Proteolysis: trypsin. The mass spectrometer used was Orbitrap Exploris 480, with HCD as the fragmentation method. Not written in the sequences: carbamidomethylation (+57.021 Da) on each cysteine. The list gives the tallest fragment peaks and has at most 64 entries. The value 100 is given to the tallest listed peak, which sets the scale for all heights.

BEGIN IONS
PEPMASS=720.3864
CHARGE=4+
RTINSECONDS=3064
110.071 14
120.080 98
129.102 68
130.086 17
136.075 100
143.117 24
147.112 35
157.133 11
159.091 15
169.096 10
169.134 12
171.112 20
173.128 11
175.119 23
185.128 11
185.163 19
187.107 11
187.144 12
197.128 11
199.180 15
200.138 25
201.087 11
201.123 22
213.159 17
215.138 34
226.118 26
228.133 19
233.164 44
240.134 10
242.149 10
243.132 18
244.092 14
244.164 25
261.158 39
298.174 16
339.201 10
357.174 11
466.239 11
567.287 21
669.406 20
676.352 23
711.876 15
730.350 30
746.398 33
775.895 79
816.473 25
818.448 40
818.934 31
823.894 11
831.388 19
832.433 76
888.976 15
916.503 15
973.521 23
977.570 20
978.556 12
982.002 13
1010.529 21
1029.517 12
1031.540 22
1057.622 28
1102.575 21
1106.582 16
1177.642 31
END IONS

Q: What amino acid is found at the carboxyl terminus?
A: K = lysine.

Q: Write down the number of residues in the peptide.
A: Residues: 25.

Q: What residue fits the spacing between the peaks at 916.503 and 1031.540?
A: Subtraction gives 115.037, which matches the residue mass of aspartate (D) (115.027).

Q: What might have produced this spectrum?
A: NIEEVRRPELDAQLIADGITQQLEK
Match confidence: 99%
Competing matches: none

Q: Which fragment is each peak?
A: y(1)-H2O at 129.102, y(1)-NH3 at 130.086, y(1) at 147.112, a(2) at 200.138, b(2) at 228.133, int(ADG) at 244.092, b(3) at 357.174, b(11)²⁺ at 676.352, b(12)²⁺ at 711.876, y(6) at 746.398, b(13)²⁺ at 775.895, b(14)²⁺ at 832.433, b(15)²⁺ at 888.976, y(8) at 916.503, b(17)²⁺ at 982.002, b(18)²⁺ at 1010.529, y(9) at 1031.540, y(10) at 1102.575